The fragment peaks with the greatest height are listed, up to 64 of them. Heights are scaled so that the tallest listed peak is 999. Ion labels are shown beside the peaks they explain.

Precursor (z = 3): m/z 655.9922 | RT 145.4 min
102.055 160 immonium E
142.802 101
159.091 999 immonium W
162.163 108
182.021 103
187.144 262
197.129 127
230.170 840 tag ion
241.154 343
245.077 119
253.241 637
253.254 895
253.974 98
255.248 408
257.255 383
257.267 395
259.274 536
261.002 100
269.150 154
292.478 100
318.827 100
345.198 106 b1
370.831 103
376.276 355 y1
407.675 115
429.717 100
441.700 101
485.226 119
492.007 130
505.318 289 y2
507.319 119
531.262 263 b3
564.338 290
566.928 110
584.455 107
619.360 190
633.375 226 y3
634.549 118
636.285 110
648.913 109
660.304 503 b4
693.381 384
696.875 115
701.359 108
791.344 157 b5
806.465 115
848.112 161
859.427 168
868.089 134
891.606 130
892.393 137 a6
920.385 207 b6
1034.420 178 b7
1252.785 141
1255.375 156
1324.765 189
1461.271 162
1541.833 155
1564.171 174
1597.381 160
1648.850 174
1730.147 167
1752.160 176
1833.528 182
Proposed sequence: [+229.1629]-DADEMENWLQEK[+229.1629] (99%)
Calculated monoisotopic mass: 1964.9555 Da
Precursor mass error: -0.4 ppm
Explained intensity: 31%
Backbone bonds with an ion: 9 of 11
Taxon: Mytilus galloprovincialis
Measured neutral mass: 1964.955 Da
Order not shown by the fragments: A2-D3, W8-L9

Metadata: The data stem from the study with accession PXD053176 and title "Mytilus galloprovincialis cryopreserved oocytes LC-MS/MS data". Sample: Mytilus galloprovincialis. Protease: trypsin. Mass spectrometer used: LTQ Orbitrap Elite.